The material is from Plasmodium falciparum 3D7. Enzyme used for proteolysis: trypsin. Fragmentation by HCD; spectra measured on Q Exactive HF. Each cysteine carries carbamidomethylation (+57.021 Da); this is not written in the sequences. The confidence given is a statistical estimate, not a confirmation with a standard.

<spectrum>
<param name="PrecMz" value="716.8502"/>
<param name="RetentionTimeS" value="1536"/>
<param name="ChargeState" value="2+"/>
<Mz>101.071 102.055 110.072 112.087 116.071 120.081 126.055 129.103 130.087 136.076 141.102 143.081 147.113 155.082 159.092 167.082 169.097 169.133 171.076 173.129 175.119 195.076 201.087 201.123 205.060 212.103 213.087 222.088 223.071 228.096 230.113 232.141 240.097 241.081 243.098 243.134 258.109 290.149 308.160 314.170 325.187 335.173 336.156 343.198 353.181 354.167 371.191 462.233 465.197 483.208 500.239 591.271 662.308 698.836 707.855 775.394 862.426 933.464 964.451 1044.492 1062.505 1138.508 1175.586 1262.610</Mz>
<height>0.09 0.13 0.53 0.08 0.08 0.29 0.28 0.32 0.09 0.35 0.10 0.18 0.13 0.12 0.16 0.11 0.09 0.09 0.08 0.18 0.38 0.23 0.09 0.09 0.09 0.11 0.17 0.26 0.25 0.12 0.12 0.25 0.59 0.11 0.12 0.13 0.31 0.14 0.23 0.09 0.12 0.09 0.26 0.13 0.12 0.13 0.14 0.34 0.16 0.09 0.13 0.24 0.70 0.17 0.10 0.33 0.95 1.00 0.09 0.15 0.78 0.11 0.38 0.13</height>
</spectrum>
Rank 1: (+42.01)-QSLEASLAETEGR, fairly confident
Mods: acetylation on the N-terminus; Formula: C58H97N17O25; Monoisotopic mass: 1431.6842 Da; Precursor mass error: +1.2 ppm; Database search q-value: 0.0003; Organism: Homo sapiens; Precursor neutral mass: 1431.686 Da
Interpreted peaks: 101.071 = imm(Q) | 102.055 = imm(E) | 112.087 = imm(R-NH3) | 143.081 = a1 | 171.076 = b1 | 173.129 = internal SL-CO | 175.119 = y1 | 201.087 = internal EA | 201.123 = internal SL | 230.113 = a2 | 232.141 = y2 | 240.097 = b2-H2O | 241.081 = b2-NH3 | 243.134 = internal LE | 258.109 = b2 | 314.170 = internal LEA | 343.198 = a3 | 353.181 = b3-H2O | 354.167 = b3-NH3 | 371.191 = b3 | 462.233 = y4 | 483.208 = b4-NH3 | 500.239 = b4 | 591.271 = y5 | 662.308 = y6 | 707.855 = prec-H2O²⁺ | 775.394 = y7 | 862.426 = y8 | 933.464 = y9 | 1044.492 = y10-H2O | 1062.505 = y10 | 1175.586 = y11 | 1262.610 = y12